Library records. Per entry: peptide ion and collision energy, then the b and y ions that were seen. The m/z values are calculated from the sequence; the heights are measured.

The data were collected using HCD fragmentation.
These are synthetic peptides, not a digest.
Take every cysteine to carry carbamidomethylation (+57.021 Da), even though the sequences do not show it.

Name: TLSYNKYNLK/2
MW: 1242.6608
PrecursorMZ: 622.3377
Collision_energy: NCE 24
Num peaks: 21
147.11 15 y1
215.14 41 b2
260.20 6 y2
302.17 11 b3
374.24 4 y3
390.22 1 y6++
471.76 6 y7++
492.74 2 b8++
515.27 100 y8++
537.30 11 y4
549.28 1 b9++
571.81 17 y9++
579.28 2 b5
665.40 7 y5
707.37 1 b6
779.44 16 y6
870.44 2 b7
942.50 16 y7
984.48 7 b8
1029.54 79 y8
1097.56 9 b9

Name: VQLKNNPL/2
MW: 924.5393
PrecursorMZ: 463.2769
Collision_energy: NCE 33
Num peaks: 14
132.10 2 y1
228.13 55 b2
229.15 100 y2
341.22 8 b3
343.20 7 y3
349.20 3 b6++
397.73 3 b7++
457.24 5 y4
469.31 1 b4
583.36 8 b5
585.34 20 y5
697.40 27 b6
698.42 50 y6
826.48 4 y7

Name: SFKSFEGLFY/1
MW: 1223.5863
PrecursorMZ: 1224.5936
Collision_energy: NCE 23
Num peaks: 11
363.20 2 b3
450.23 3 b4
597.30 9 b5
628.30 2 y5
726.35 36 b6
775.37 5 y6
783.37 9 b7
862.40 7 y7
896.45 87 b8
990.49 12 y8
1043.52 100 b9

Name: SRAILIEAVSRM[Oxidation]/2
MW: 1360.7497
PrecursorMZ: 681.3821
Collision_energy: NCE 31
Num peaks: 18
166.05 100 y1
244.14 22 b2
315.18 9 b3
392.24 8 b7++
428.26 8 b4
541.35 18 b5
579.29 26 y5
598.86 79 b11++
654.43 14 b6
708.33 18 y6
783.47 45 b7
821.42 25 y7
854.51 19 b8
934.50 21 y8
953.58 31 b9
1040.61 12 b10
1047.59 13 y9
1118.62 27 y10

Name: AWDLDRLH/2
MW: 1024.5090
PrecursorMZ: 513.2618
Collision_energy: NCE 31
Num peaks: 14
156.08 70 y1
258.12 28 b2
269.16 2 y2
327.19 2 y5++
373.15 15 b3
384.70 7 y6++
425.26 8 y3
477.74 15 y7++
540.29 18 y4
653.37 32 y5
757.36 7 b6
768.40 100 y6
870.45 8 b7
954.48 3 y7

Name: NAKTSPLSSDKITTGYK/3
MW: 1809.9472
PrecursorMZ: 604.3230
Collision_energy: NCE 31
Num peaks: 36
147.11 33 y1
186.09 24 b2
300.16 22 b6++
310.18 11 y2
314.18 7 b3
367.20 13 y3
400.22 2 b8++
405.74 16 y7++
415.23 11 b4
463.25 7 y8++
468.25 18 y4
502.26 31 b5
506.77 16 y9++
550.29 27 y10++
569.29 42 y5
599.31 22 b6
606.83 7 y11++
621.84 4 b12++
655.35 100 y12++
672.36 2 b13++
682.38 44 y6
698.87 49 y13++
712.40 16 b7
749.39 87 y14++
751.40 4 b15++
799.43 4 b8
810.47 18 y7
813.44 64 y15++
832.93 2 b16++
848.96 9 y16++
925.50 13 y8
1001.49 9 b10
1012.53 22 y9
1099.56 36 y10
1212.65 4 y11
1309.70 9 y12

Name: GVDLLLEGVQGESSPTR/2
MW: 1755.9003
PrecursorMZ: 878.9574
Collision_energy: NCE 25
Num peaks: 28
157.10 2 b2
175.12 3 y1
272.12 19 b3
373.22 22 y3
385.21 30 b4
460.25 17 y4
498.29 40 b5
547.28 19 y5
611.38 24 b6
630.31 4 y12++
676.33 7 y6
686.86 4 y13++
733.35 54 y7
740.42 25 b7
743.40 3 y14++
797.44 13 b8
861.41 56 y8
896.51 18 b9
960.47 19 y9
1017.50 100 y10
1024.57 6 b10
1081.59 2 b11
1146.54 73 y11
1210.63 4 b12
1259.62 65 y12
1297.66 3 b13
1372.71 16 y13
1384.70 2 b14

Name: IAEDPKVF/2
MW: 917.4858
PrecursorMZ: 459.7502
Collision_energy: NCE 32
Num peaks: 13
166.09 13 y1
185.13 48 b2
245.65 1 y4++
265.15 6 y2
314.17 3 b3
393.25 11 y3
429.20 4 b4
490.30 100 y4
605.33 7 y5
654.35 2 b6
734.37 12 y6
753.41 3 b7
805.41 32 y7

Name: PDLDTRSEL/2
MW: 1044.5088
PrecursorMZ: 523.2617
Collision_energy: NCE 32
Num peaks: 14
132.10 6 y1
213.09 56 b2
326.17 6 b3
349.68 2 b6++
441.20 9 b4
457.71 8 b8++
504.28 4 y4
605.33 71 y5
698.35 2 b6
720.35 46 y6
785.38 1 b7
833.44 65 y7
914.42 10 b8
948.46 100 y8

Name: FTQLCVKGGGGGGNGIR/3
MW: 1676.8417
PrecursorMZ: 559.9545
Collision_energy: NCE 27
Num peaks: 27
175.12 5 y1
249.12 22 b2
315.67 2 y7++
345.22 2 y3
377.18 9 b3
401.20 2 y10++
459.27 1 y4
465.25 22 y11++
490.27 4 b4
514.78 17 y12++
516.29 2 y5
524.77 1 b10++
553.28 3 b11++
573.31 5 y6
594.80 67 y13++
630.33 5 y7
650.30 1 b5
651.34 91 y14++
687.35 5 y8
715.37 100 y15++
744.37 6 y9
749.37 2 b6
765.89 53 y16++
801.40 32 y10
929.49 9 y11
991.50 1 b9
1028.56 4 y12

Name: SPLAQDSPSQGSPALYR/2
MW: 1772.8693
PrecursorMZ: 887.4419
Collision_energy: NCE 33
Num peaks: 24
175.12 8 y1
185.09 29 b2
298.18 50 b3
338.18 13 y2
369.21 37 b4
451.27 6 y3
497.27 11 b5
522.30 1 y4
538.28 5 y10++
581.80 3 y11++
612.30 18 b6
619.36 31 y5
699.33 10 b7
706.39 9 y6
763.41 30 y7
843.93 7 y16++
891.47 10 y8
978.50 14 y9
1075.55 100 y10
1162.59 67 y11
1277.61 61 y12
1405.67 38 y13
1476.71 28 y14
1589.79 8 y15

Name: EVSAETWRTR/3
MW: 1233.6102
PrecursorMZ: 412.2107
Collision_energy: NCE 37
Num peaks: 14
175.12 34 y1
216.64 3 y3++
229.12 3 b2
276.17 19 y2
309.68 8 y4++
360.20 44 y5++
424.72 37 y6++
432.27 3 y3
460.24 44 y7++
503.76 100 y8++
553.29 3 y9++
618.35 4 y4
719.39 5 y5
848.44 3 y6